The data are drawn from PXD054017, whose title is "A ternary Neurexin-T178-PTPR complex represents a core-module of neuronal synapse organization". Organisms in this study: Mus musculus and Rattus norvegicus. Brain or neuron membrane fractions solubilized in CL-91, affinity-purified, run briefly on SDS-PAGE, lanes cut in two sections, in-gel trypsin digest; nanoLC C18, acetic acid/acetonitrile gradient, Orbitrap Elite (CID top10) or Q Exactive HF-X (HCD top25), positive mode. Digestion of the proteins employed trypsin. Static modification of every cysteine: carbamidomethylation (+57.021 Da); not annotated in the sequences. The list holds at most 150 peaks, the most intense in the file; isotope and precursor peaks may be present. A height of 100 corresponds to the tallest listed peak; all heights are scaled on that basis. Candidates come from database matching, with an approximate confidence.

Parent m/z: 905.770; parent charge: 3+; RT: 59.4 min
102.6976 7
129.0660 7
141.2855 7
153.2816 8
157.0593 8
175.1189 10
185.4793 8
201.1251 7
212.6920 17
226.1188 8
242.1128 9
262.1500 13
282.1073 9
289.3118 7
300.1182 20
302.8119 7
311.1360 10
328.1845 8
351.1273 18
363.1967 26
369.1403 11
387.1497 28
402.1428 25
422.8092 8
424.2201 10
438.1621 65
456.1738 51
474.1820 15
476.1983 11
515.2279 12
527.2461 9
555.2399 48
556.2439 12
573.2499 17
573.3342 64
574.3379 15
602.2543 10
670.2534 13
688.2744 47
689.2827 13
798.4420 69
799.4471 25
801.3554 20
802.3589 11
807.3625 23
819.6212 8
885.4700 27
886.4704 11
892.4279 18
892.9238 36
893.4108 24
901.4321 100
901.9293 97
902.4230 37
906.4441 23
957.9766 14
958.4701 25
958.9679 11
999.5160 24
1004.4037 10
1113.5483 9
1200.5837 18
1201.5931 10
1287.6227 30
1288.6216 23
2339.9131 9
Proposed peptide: [Gln->pyro-Glu]-QTSSSVDIIPGSCISSNNSPQPLTSR
Conf.: very strong
Mods: cyclisation to pyroglutamate on the N-terminus
Backbone bonds with an ion: 17 of 25
From protein: Metabotropic glycine receptor (Gpr158, D4A6L0)
Taxon: Rattus norvegicus
Observed mass: 2714.288 Da
Residues the ladder does not order: Q1-S3, P10-I14, P20-Q21, P22-L23
Peak labels: 175.1189: y1, 262.1500: y2, 363.1967: y3, 573.3342: y5, 798.4420: y7, 885.4700: y8, 999.5160: y9, 1113.5483: y10, 1200.5837: y11, 1287.6227: y12, 901.4321: y17²⁺, 957.9766: y18²⁺, 300.1182: b3, 387.1497: b4, 474.1820: b5, 573.2499: b6, 688.2744: b7, 801.3554: b8, 892.4279: y17-H2O²⁺, 282.1073: b3-H2O, 369.1403: b4-H2O, 456.1738: b5-H2O, 555.2399: b6-H2O, 226.1188: internal-PQ, 242.1128: internal-PGS, 328.1845: internal-VDI, 402.1428: internal-PGSC, 515.2279: internal-PGSCI, 602.2543: internal-PGSCIS, 556.2439: b6-H2O iso1, 574.3379: y5 iso1, 689.2827: b7 iso1, 799.4471: y7 iso1, 802.3589: b8 iso1, 886.4704: y8 iso1, 892.9238: y17-H2O²⁺ iso1, 901.9293: y17²⁺ iso1, 902.4230: y17²⁺ iso2, 958.4701: y18²⁺ iso1, 958.9679: y18²⁺ iso2, 1201.5931: y11 iso1, 1288.6216: y12 iso1